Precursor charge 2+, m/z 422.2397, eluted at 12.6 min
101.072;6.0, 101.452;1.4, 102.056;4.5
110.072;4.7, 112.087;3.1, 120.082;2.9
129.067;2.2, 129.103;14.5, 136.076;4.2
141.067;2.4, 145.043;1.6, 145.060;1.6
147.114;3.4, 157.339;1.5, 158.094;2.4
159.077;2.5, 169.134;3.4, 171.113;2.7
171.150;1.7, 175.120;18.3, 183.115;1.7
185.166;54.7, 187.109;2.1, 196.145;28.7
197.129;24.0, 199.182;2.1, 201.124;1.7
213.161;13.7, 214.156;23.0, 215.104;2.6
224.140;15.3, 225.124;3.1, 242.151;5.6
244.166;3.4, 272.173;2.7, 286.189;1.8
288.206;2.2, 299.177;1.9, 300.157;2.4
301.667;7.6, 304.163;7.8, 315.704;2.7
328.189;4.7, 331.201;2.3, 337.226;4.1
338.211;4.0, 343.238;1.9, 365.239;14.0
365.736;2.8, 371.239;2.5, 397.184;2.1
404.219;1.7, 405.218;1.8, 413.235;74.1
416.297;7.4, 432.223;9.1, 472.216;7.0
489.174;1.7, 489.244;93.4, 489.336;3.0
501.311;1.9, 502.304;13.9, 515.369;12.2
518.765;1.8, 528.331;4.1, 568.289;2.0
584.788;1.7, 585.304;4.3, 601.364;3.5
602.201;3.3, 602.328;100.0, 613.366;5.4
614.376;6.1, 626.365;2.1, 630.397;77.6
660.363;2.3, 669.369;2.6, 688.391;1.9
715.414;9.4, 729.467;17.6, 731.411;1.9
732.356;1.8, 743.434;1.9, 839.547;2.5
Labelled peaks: y1 (175.12); y2 (304.16); y3 (432.22); y4 (489.24); y5 (602.33); y5^2+ (301.67); y6 (715.41); b2 (242.15); y1-NH3 (158.09); y4-NH3 (472.22); y5-NH3 (585.30); b2-H2O (224.14); b2-NH3 (225.12); b3-H2O (337.23); b3-NH3 (338.21); a1 (101.07); a2 (214.16); parent-H2O^2+ (413.24); internal-LG (171.11); Imm-E (102.06); Imm-R-NH3 (112.09)
Best candidate: QLLGQER (99%)
Modifications: none; Molecular formula: C35H62N12O12; Calculated mass: 842.4610 Da; Mass error: +4.5 ppm; Matched intensity: 50%; Backbone bonds with an ion: 6 of 6; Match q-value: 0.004; Source protein: Protein-arginine kinase (mcsB, A0A1M6JZ25); Measured neutral mass: 842.465 Da; Order not fixed by the main ion series: none

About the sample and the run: Organism: Desulfofundulus sp. TPOSR. Experimental condition: strain: TPOSR (DSM 110707); genome: GCF_011393055.1; material: cells; treatment: methanol (20 mM) as electron donor; time: mid-exponential phase. Proteolysis was carried out with trypsin. How were the spectra acquired? On Orbitrap Exploris 480, using HCD.